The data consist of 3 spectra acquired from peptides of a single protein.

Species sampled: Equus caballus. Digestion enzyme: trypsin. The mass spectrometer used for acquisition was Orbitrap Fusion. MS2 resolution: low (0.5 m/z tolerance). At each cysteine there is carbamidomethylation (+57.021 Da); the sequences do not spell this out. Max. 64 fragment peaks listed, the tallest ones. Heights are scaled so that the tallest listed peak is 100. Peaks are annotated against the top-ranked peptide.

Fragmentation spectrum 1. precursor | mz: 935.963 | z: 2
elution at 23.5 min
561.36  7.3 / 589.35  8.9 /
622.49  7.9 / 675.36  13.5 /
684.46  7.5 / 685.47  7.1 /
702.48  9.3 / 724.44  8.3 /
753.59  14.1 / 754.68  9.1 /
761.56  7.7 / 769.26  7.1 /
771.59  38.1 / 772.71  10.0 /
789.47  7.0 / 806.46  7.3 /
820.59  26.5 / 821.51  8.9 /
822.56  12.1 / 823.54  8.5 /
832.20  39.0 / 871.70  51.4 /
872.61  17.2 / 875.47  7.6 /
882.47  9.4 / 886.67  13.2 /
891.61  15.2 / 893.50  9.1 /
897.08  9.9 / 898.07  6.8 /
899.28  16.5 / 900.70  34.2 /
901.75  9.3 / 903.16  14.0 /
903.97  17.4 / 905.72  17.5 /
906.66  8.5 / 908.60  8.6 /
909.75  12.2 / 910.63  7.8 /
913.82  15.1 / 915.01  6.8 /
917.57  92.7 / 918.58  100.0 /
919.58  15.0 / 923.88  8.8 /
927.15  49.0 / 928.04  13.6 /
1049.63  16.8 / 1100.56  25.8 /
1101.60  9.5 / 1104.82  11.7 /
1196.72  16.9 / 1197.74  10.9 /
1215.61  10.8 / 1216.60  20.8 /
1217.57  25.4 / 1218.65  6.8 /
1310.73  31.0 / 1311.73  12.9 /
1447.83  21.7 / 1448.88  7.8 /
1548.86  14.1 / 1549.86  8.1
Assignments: y(6) at 771.59, y(7) at 886.67, y(8) at 1049.63, y(9) at 1196.72, y(10) at 1310.73, y(11) at 1447.83, y(11)^2 at 724.44, y(12) at 1548.86, y(13)^2 at 832.20, y(14)^2 at 900.70, b(5) at 561.36, b(6) at 675.36, b(7) at 822.56, b(9) at 1100.56, y(6)-H2O at 753.59, prec-H2O^2 at 927.15, y(6) 13C at 772.71, b(9) 13C at 1101.60, y(9) 13C at 1197.74, y(10) 13C at 1311.73, y(11) 13C at 1448.88, y(12) 13C at 1549.86
Match: AHNTHNFYDQELILR
Assignment confidence: confident
Other possibilities: none found

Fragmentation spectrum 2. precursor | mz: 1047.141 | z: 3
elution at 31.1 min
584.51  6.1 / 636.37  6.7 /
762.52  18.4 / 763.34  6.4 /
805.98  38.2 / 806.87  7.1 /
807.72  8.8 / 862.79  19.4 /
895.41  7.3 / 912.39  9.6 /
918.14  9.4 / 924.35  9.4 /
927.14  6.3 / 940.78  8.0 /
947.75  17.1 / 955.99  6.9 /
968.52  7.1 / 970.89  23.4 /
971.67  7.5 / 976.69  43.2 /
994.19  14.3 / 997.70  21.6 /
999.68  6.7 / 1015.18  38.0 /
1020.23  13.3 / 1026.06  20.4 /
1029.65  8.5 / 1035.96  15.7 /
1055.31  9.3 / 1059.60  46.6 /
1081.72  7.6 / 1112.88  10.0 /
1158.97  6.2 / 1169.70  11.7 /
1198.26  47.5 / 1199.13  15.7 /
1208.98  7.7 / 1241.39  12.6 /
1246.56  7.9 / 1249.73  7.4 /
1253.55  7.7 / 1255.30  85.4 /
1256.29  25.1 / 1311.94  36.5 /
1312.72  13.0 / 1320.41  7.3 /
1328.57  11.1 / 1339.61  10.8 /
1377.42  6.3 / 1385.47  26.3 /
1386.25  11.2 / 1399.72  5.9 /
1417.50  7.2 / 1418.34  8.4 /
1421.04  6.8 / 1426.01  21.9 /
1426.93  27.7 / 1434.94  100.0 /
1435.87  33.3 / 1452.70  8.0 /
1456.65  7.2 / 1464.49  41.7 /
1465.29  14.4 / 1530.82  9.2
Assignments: y(14)^2 at 762.52, y(15)^2 at 805.98, y(16)^2 at 862.79, y(17)^2 at 912.39, y(18)^2 at 940.78, y(19)^2 at 997.70, y(20)^2 at 1055.31, y(21)^2 at 1112.88, y(22)^2 at 1169.70, y(23)^2 at 1198.26, y(24)^2 at 1255.30, y(25)^2 at 1311.94, y(26)^2 at 1385.47, y(27)^3 at 947.75, y(28)^2 at 1464.49, y(28)^3 at 976.69, b(21)^2 at 1059.60, b(27)^2 at 1377.42, b(28)^2 at 1434.94, b(14)-NH3 at 1399.72
Match: VLSAM[Oxidation]INGNDDNGVISGNWSGDYSGGRDPR
Assignment confidence: confident
Other possibilities: none found

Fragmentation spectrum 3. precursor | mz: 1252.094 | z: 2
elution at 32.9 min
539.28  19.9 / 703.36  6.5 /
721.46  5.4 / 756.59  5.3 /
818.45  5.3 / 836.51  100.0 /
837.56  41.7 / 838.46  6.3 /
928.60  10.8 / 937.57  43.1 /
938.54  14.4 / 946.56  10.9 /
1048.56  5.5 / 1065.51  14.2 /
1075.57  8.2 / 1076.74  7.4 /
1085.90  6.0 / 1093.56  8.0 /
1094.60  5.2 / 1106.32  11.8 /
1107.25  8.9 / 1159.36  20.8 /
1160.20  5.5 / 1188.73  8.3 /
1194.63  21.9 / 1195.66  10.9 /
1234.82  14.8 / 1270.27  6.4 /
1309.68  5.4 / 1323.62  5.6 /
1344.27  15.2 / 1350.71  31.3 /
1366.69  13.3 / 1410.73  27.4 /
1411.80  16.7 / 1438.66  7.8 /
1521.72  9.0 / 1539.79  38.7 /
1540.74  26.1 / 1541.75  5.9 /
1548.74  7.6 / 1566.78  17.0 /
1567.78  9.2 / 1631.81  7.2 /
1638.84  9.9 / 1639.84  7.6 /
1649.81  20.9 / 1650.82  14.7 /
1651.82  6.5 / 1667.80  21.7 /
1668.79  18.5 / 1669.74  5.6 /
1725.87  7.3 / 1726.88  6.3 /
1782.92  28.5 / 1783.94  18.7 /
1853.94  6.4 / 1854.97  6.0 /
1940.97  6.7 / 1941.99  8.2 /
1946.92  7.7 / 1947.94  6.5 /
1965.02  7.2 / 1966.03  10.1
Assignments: y(5) at 539.28, y(8) at 836.51, y(9) at 937.57, y(10) at 1065.51, y(11) at 1194.63, y(12) at 1323.62, y(13) at 1410.73, y(14) at 1539.79, y(15) at 1638.84, y(16) at 1725.87, y(17) at 1782.92, y(18) at 1853.94, y(19) at 1940.97, y(23)^2 at 1159.36, b(12) at 1093.56, b(14) at 1309.68, b(15) at 1438.66, b(16) at 1566.78, b(17) at 1667.80, b(20) at 1965.02, y(8)-H2O at 818.45, y(10)-NH3 at 1048.56, y(14)-H2O at 1521.72, b(8)-H2O at 703.36, b(11)-H2O at 946.56, b(12)-H2O at 1075.57, b(16)-H2O at 1548.74, b(17)-H2O at 1649.81, b(20)-H2O at 1946.92, y(8) 13C at 837.56, y(9) 13C at 938.54, b(12) 13C at 1094.60, y(11) 13C at 1195.66, y(13) 13C at 1411.80, y(14) 13C at 1540.74, b(16) 13C at 1567.78, b(17)-H2O 13C at 1650.82, b(17) 13C at 1668.79, y(16) 13C at 1726.88, y(17) 13C at 1783.94, y(18) 13C at 1854.97, y(19) 13C at 1941.99, b(20) 13C at 1966.03
Match: VSFGATSAGSVESEEQTPSISGTFK
Assignment confidence: confident
Other possibilities: none found

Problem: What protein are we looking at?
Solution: protein-glutamine gamma-glutamyltransferase (TGM3, F6YMM5).

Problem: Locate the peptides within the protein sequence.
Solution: AHNTHNFYDQELILR (19-33), VLSAMINGNDDNGVISGNWSGDYSGGRDPR (220-249), VSFGATSAGSVESEEQTPSISGTFK (465-489).

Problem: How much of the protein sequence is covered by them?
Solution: The covered part amounts to 70 of 694 residues (10%).